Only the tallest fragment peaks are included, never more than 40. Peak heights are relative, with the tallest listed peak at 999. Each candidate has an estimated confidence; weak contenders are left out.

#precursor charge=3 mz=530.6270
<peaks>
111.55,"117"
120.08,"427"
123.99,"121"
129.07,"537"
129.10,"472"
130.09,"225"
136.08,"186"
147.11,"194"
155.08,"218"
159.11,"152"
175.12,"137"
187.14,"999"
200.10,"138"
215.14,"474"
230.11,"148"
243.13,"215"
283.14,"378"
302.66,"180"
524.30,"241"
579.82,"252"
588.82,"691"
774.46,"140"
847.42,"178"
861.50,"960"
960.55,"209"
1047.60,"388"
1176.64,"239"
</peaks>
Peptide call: AGATIESVSGVRPAFK
Confidence: 50%
Alternatives: AGATLESVSGVRPAFK (50%)
These differ only by I and L, which have the same mass.
Peak identities (first sequence):
| m/z | ion |
|---|---|
| 120.08 | imm(F) |
| 129.07 | b2 |
| 129.10 | y1-H2O |
| 130.09 | y1-NH3 |
| 147.11 | y1 |
| 187.14 | int TI-CO |
| 200.10 | b3 |
| 215.14 | int TI |
| 230.11 | int GAT |
| 243.13 | int IE |
| 283.14 | b4-H2O |
| 524.30 | y10 2+ |
| 579.82 | y11-H2O 2+ |
| 588.82 | y11 2+ |
| 774.46 | y7 |
| 861.50 | y8 |
| 960.55 | y9 |
| 1047.60 | y10 |
| 1176.64 | y11 |

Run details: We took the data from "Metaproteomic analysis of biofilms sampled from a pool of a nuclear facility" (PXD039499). Digestion was done with trypsin. Instrument: Q Exactive HF.